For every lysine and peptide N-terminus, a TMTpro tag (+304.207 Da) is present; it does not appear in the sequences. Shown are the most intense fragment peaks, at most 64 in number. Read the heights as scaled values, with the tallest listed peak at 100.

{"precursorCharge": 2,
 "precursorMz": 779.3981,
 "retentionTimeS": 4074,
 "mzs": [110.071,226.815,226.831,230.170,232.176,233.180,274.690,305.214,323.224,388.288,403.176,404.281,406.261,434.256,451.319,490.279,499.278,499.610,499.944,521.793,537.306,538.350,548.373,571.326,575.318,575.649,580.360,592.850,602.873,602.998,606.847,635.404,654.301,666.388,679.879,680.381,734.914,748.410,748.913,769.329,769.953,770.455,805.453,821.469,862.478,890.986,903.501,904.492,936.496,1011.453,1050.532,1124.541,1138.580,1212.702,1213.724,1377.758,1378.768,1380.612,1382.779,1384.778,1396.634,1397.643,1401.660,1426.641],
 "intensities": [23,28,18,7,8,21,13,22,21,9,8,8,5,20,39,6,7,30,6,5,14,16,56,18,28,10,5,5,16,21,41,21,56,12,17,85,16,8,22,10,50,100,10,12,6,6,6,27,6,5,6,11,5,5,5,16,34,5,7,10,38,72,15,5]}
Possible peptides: {"EILEDYAGGMR": "fairly confident, 90%"}
Modified residues: only the fixed ones | Formula: C61[13C]7H109N15[15N]2O22S | Theoretical neutral mass: 1556.7829 Da | Precursor mass error: -0.8 ppm | Explained intensity: 13% | Bond coverage: 4 of 10 | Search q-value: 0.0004 | Stretches of unproven order: L3-E4, Y6-R11
Explained peaks: 654.301 y6, 769.329 y7, 1011.453 y9, 1124.541 y10, 434.256 b1, 904.492 b5, 403.176 y4-17, 406.261 a1, 305.214 tag ion

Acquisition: Protease for the digest: trypsin. Which instrument? Orbitrap Fusion Lumos.